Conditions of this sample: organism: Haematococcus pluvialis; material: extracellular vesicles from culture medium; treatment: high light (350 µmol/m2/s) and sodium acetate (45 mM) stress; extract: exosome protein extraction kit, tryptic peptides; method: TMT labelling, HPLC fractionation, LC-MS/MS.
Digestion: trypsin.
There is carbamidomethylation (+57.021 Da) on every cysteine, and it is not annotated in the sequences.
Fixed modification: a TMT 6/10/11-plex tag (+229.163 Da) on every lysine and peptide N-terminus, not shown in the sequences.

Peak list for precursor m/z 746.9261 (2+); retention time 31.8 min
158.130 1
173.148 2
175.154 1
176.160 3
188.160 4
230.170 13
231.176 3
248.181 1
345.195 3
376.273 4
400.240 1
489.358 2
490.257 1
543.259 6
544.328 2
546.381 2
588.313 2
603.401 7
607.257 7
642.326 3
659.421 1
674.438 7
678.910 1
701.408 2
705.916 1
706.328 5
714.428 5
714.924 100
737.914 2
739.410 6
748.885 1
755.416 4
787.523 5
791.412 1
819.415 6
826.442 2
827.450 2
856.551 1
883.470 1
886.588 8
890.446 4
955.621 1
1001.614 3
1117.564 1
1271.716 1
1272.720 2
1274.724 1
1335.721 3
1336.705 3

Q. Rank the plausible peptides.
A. DM[Oxidation]DVIAGGIK
Assignment confidence: near certain
Other possibilities: -

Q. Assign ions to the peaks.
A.
  230.170 tag ion
  345.195 b1
  376.273 y1
  489.358 y2
  543.259 b3-CH4SO
  546.381 y3
  603.401 y4
  607.257 b3
  642.326 b4-CH4SO
  674.438 y5
  706.328 b4
  714.924 parent-CH4SO²⁺
  737.914 parent-H2O²⁺
  755.416 b5-CH4SO
  787.523 y6
  791.412 a5
  819.415 b5
  883.470 b7-CH4SO
  886.588 y7
  890.446 b6
  1001.614 y8
  1117.564 b9

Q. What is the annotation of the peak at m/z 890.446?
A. m/z 890.446 represents b6, namely the first 6 residues (DMDVIA), charge 1+.